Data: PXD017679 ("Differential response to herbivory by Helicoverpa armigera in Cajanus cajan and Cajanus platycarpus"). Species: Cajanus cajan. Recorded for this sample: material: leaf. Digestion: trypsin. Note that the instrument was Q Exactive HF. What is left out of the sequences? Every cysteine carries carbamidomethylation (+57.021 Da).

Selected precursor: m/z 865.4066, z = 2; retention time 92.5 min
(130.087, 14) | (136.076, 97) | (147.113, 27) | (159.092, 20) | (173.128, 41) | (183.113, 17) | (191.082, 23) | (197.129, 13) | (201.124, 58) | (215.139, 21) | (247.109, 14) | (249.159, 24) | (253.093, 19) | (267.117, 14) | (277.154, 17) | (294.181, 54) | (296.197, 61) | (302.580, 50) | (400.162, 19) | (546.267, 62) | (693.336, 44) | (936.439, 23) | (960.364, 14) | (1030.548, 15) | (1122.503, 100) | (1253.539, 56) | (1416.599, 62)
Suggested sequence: VTIYMGEGWFHDFK
ID confidence: 0.99
Alternative assignments: nothing close
Chemical formula: C83H112N18O21S; Calculated mass: 1728.7970 Da; Precursor mass error: +0.9 ppm; Matched intensity: 84%; Bonds covered: 9 of 13; Observed mass: 1728.799 Da
Marked peaks: 147.11: y1 +K, 294.18: y2 +F, 546.27: y4 +HD, 693.34: y5 +F, 936.44: y7 +GW, 1122.50: y9 +GE, 1253.54: y10 +M, 1416.60: y11 +Y, 201.12: b2 +VT, 130.09: y1-NH3, 277.15: y2-NH3, 183.11: b2-H2O, 296.20: b3-H2O, 173.13: a2, 197.13: int. TI-H2O, 215.14: int. TI, 253.09: int. HD, 400.16: int. FHD, 136.08: immonium Y, 159.09: immonium W